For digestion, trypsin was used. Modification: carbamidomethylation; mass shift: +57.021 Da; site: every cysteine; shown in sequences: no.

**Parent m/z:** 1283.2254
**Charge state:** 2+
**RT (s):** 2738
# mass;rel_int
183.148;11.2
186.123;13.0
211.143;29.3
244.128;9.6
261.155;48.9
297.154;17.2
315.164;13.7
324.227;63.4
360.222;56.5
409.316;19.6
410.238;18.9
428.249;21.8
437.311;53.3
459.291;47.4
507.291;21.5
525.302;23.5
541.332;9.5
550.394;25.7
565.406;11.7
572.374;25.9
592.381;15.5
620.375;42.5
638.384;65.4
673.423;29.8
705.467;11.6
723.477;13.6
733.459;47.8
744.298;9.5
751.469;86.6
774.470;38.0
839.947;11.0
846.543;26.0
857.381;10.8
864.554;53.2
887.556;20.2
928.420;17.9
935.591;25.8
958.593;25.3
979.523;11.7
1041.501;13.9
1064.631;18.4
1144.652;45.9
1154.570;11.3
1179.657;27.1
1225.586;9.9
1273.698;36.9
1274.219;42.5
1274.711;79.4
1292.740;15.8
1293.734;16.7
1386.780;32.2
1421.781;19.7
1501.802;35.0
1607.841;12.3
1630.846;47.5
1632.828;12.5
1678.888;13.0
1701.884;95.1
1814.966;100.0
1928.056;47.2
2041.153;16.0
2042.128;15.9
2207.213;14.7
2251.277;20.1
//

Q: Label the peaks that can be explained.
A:
int. PL-28	183.148
int. GK	186.123
int. PL	211.143
y2-17	244.128
y2	261.155
b3-18	297.154
b3	315.164
int. PLL	324.227
y3	360.222
int. PLLI	437.311
y4	459.291
b5-18	507.291
b5	525.302
int. PLLII	550.394
y5	572.374
b6-18	620.375
b6	638.384
y6	673.423
a7	723.477
b7-18	733.459
b7	751.469
y7	774.470
b16^2+	839.947
b8-18	846.543
b8	864.554
y8	887.556
b9	935.591
y9	958.593
b10	1064.631
y11	1144.652
b11	1179.657
y12	1273.698
precursor-18^2+	1274.219
precursor-17^2+	1274.711
b12	1292.740
b12 M+1	1293.734
y13	1386.780
b13	1421.781
y14	1501.802
b15	1607.841
y15	1630.846
b16	1678.888
y16	1701.884
y17	1814.966
y18	1928.056
y19	2041.153
y21	2251.277

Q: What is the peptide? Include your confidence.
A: EGKPLLIIAEDIEGEALTTLVVNK
Confidence: firm

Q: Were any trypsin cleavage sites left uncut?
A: There are none.